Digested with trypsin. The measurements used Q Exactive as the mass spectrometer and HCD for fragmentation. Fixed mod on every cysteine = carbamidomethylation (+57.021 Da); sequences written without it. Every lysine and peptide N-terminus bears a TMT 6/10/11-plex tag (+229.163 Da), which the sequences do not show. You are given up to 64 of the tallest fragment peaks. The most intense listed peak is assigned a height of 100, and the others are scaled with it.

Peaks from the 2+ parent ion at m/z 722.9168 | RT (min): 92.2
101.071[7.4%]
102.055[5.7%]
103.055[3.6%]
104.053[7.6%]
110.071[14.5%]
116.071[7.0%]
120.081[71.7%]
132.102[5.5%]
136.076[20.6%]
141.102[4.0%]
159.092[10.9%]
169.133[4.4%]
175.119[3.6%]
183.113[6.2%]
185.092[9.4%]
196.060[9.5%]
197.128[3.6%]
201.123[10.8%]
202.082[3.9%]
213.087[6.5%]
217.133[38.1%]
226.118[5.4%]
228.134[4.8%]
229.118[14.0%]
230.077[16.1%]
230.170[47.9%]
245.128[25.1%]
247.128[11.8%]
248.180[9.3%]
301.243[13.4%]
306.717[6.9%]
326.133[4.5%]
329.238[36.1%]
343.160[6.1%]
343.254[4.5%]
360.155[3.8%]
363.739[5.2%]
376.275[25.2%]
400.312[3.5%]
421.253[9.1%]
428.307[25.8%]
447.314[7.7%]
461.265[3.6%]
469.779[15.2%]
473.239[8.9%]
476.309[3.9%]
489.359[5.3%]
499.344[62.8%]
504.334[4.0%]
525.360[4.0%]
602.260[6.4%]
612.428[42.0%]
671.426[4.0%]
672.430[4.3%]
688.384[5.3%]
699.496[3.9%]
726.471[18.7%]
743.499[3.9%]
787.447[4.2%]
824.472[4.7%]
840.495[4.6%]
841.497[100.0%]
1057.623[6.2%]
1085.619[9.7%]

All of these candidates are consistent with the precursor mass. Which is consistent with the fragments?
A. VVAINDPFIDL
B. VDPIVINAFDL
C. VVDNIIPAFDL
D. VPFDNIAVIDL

A. Compare the matched b and y ions: 9 for A, 3 for B, 4 for C and 5 for D.

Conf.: 99%
Fragment ions:
120.081,imm(F)
132.102,y1
185.092,internal DP-CO
202.082,internal ND-CO
213.087,internal DP
217.133,internal PF-CO
228.134,internal IN
229.118,y2-H2O
230.077,internal ND
230.170,intact tag
245.128,internal PF
247.128,y2
301.243,a1
329.238,b1
343.160,internal IND
360.155,internal DPF
400.312,a2
428.307,b2
473.239,internal DPFI
499.344,b3
612.428,b4
726.471,b5
824.472,b6-NH3
841.497,b6
1057.623,a8
1085.619,b8